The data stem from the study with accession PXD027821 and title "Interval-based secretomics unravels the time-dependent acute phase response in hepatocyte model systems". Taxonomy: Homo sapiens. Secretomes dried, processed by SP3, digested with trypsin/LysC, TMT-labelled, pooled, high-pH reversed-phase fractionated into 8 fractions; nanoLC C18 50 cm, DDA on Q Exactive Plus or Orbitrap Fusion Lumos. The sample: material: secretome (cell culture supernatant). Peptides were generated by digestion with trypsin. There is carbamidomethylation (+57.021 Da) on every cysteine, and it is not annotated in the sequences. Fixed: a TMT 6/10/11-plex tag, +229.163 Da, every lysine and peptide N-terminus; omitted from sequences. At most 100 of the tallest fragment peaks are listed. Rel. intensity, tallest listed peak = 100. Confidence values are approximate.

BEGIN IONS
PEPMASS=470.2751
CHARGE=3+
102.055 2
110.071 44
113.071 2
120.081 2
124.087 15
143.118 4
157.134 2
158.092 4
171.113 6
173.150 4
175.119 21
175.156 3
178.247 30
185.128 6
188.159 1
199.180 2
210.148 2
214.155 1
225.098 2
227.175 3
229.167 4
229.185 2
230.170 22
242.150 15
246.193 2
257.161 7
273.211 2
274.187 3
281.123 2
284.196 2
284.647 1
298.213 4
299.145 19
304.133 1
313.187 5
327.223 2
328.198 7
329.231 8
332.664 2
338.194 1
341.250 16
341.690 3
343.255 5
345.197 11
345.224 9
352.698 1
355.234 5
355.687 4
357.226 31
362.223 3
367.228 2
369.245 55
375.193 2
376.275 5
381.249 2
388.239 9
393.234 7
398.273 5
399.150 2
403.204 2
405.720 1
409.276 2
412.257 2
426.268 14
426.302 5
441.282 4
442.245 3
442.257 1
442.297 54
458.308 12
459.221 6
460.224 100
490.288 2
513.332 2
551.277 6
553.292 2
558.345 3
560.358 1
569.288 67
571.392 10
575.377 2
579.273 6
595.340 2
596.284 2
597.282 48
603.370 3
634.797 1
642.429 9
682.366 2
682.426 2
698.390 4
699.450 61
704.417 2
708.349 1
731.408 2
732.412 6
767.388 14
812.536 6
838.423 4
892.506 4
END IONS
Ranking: {"DDHIGALLAVR": "99%"}
Mods: only the fixed ones; Calculated mass: 1407.8037 Da; Precursor error: -0.2 ppm; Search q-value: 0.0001; Source protein: Exocyst complex component 3 (EXOC3, O60645); Location: 690-700; Neutral mass: 1407.803 Da; Residues whose order the peaks leave open: none
Peak assignments: 110.071 [H immonium], 143.118 [IG-CO internal], 157.134 [AL-CO internal], 158.092 [y1-NH3], 171.113 [IG internal], 175.119 [y1], 185.128 [AL internal], 199.180 [LL-CO internal], 227.175 [LL internal], 230.170 [cleaved tag], 242.150 [IGA internal], 257.161 [y2-NH3], 274.187 [y2], 284.196 [LAV internal], 298.213 [ALL internal], 299.145 [b3²⁺], 328.198 [y3-NH3], 345.197 [b1], 345.224 [y3], 355.234 [IGAL internal], 355.687 [b4²⁺], 375.193 [b5-H2O²⁺], 441.282 [y4-NH3], 458.308 [y4], 460.224 [b2], 569.288 [a3], 571.392 [y5], 579.273 [b3-H2O], 597.282 [b3], 642.429 [y6], 682.426 [y7-NH3], 699.450 [y7], 767.388 [b5], 812.536 [y8], 838.423 [b6]